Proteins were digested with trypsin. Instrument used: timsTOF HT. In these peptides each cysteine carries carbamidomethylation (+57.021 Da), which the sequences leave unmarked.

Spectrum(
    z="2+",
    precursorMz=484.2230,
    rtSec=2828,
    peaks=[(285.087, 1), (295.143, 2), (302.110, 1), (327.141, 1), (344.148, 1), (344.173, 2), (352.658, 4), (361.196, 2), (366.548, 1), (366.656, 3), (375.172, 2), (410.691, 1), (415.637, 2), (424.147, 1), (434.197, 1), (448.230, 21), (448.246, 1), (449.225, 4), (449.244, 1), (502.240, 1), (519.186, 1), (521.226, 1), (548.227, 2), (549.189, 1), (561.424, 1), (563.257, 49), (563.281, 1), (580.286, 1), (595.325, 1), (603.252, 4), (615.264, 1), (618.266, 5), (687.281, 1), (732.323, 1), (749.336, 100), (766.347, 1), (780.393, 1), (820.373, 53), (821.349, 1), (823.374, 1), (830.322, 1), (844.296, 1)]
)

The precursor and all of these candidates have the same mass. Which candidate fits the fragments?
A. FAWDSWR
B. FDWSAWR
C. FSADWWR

Answer: A
Series b and y, matched ions: 7 for A, 3 for B and 3 for C.

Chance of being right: 0.99
Fragment assignments: y2-NH3 344.173 | y2 361.196 | y5-NH3^2 366.656 | y5^2 375.172 | y6^2 410.691 | y3 448.230 | y4 563.257 | y5 749.336 | y6 820.373